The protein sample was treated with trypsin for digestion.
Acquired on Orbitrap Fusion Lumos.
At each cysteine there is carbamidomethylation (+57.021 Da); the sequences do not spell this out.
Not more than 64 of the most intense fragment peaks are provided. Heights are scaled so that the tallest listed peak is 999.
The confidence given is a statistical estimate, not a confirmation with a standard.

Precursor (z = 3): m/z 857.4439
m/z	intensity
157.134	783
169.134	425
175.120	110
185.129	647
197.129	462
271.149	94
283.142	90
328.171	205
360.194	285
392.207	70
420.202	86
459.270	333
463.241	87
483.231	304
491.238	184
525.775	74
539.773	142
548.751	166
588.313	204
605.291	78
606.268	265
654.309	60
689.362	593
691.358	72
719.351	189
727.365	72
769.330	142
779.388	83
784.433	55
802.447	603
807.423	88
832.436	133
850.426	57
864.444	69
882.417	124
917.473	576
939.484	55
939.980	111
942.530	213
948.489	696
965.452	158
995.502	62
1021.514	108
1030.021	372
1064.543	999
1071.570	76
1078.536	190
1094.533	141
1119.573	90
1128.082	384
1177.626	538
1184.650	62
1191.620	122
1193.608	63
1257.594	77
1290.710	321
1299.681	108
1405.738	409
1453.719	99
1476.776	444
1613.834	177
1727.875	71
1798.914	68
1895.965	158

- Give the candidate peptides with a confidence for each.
  AIMPVYPANHADIIFDITEGNLR (prob. 99%)

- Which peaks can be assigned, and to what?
  157.134 a2 | 169.134 internal-PV-CO | 175.120 y1 | 185.129 b2 | 197.129 internal-PV | 283.142 internal-PAN | 328.171 internal-MPV | 360.194 internal-PVY | 420.202 internal-PANH | 459.270 y4 | 491.238 internal-MPVY | 588.313 y5 | 606.268 internal-PANHAD | 689.362 y6 | 784.433 y7-H2O | 802.447 y7 | 807.423 y14++ | 864.444 y15++ | 917.473 y8 | 939.484 b9-H2O | 939.980 y17-NH3++ | 948.489 y17++ | 1021.514 y18-NH3++ | 1030.021 y18++ | 1064.543 y9 | 1119.573 y20-NH3++ | 1128.082 y20++ | 1177.626 y10 | 1193.608 y21++ | 1290.710 y11 | 1405.738 y12 | 1476.776 y13 | 1613.834 y14 | 1727.875 y15 | 1798.914 y16 | 1895.965 y17

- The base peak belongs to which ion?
  It is y9 at m/z 1064.543: the last 9 residues (FDITEGNLR), charge 1+.

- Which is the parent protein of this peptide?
  Fibulin-1 (FBLN1, A0A6J2D6K3), residues 622 to 644.